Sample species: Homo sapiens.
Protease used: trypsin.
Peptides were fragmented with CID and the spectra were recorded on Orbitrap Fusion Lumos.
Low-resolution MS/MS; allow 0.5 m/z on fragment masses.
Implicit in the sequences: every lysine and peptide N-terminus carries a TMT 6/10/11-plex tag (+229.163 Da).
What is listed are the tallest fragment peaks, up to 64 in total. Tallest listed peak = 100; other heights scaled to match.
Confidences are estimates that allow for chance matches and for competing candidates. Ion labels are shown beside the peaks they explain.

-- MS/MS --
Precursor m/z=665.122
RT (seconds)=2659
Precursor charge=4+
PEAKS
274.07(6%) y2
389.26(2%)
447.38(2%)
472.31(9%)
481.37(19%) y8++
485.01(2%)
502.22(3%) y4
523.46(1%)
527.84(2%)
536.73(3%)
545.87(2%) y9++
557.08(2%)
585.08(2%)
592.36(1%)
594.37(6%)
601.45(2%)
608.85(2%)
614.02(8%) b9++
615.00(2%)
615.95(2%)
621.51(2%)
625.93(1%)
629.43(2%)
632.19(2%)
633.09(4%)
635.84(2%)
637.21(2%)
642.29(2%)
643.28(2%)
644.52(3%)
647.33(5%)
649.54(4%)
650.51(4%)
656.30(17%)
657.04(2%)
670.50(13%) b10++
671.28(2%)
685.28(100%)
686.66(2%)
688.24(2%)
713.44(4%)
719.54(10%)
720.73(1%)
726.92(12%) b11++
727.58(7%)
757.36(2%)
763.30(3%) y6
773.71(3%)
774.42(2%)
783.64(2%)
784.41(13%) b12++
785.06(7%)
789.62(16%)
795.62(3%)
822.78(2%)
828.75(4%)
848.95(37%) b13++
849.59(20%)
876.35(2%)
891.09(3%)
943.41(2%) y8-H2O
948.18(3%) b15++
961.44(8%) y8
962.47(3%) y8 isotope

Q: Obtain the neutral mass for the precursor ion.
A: Result 2656.459 Da; calc: (m/z − 1.00728) × 4.

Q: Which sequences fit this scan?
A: ALFARPDLLLLDEPTNM(ox)LDVR
Conf.: 0.99
Other possibilities: none in contention

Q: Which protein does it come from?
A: ATP-binding cassette sub-family F member 3 (ABCF3, Q9NUQ8), residues 341 to 361.

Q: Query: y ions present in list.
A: y2, y4, y6, y8 and y9.

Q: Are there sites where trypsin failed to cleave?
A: Count: 0.